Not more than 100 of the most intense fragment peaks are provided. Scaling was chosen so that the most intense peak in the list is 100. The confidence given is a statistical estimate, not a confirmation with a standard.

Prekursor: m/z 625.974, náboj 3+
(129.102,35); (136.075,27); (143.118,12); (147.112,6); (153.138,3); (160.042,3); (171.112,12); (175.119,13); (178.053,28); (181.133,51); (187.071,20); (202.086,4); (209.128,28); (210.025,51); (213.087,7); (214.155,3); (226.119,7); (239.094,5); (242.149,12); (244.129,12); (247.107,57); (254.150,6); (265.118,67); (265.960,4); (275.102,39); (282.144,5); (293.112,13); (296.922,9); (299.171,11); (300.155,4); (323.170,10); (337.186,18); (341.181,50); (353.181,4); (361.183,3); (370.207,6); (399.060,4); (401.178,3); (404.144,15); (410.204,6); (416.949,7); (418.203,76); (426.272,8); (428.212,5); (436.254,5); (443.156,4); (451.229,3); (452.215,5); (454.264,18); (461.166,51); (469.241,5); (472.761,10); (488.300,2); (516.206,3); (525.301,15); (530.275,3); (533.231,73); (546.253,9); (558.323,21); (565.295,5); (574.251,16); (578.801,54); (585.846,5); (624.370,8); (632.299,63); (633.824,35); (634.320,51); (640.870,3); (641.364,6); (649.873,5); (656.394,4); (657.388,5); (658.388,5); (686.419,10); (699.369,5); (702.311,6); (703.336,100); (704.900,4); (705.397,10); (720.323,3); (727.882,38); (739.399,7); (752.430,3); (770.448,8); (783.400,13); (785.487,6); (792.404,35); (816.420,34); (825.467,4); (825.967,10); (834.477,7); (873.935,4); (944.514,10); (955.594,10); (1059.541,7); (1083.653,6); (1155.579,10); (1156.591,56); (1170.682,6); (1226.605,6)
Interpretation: EYEGLQPDKIAVDGGER
How sure: 0.99
Other candidates: -
PTMs: none; Calculated mass: 1874.9010 Da; Explained intensity: 68%; Bond coverage: 14 of 16; Observed mass: 1874.900 Da; Order not shown by the fragments: L5-Q6, G15-E16
What each peak is: imm(Y) (136.075); internal-GL-CO (143.118); internal-GL (171.112); y1+ (175.119); internal-EG (187.071); internal-PD (213.087); internal-LQ-CO (214.155); internal-QP (226.119); internal-LQ (242.149); internal-DK (244.129); a2+ (265.118); b2-H2O+ (275.102); internal-EGL-H2O (282.144); b2+ (293.112); internal-GLQ (299.171); internal-EGL (300.155); internal-PDK (341.181); y3+ (361.183); y4-NH3+ (401.178); b3-H2O+ (404.144); y4+ (418.203); internal-EGLQ (428.212); internal-PDKI (454.264); b4-H2O+ (461.166); internal-QPDK (469.241); y9++ (472.761); y5-NH3+ (516.206); internal-PDKIA (525.301); y10++ (530.275); y5+ (533.231); b5-H2O+ (574.251); y11++ (578.801); internal-PDKIAV (624.370); y6+ (632.299); y12-H2O++ (633.824); y12-NH3++ (634.320); y13++ (699.369); b6-H2O+ (702.311); y7+ (703.336); b6+ (720.323); y14++ (727.882); y15-H2O++ (783.400); y15++ (792.404); y8+ (816.420); y16++ (873.935); y9+ (944.514); y10+ (1059.541); y11+ (1156.591); b11-H2O+ (1226.605)

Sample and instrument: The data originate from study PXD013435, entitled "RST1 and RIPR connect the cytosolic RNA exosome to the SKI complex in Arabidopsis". Material from Arabidopsis thaliana was analysed. Experimental condition: strain: Col-0; material: flower buds. Digestion of the proteins employed trypsin. What were the spectra measured on? Q Exactive.